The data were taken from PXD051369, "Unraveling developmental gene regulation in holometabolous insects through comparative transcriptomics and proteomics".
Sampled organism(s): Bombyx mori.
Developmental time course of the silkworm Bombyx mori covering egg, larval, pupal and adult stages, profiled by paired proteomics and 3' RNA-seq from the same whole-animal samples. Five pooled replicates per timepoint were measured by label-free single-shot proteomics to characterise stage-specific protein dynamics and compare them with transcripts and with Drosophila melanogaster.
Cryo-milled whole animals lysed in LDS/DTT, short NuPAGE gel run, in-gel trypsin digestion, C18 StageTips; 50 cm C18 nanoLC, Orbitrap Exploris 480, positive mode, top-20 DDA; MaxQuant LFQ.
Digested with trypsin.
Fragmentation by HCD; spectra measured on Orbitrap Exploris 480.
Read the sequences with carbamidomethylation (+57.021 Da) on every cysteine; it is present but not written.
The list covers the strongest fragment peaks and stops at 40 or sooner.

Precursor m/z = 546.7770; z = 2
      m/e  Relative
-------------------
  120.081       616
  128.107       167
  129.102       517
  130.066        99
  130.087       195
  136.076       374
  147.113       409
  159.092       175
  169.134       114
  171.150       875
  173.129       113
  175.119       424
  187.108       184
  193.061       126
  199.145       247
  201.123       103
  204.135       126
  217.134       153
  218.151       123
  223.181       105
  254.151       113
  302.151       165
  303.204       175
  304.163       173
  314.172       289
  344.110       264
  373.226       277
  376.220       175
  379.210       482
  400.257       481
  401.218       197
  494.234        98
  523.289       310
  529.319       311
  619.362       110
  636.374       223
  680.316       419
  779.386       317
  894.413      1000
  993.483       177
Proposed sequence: VVDVWDGFR (high)
Mods: none
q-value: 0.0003
Observed mass: 1091.539 Da
Ion assignments:
- 120.08: immonium F
- 159.09: immonium W
- 171.15: a2
- 175.12: y1
- 199.15: b2
- 314.17: b3
- 379.21: y3
- 494.23: y4
- 680.32: y5
- 779.39: y6
- 894.41: y7
- 993.48: y8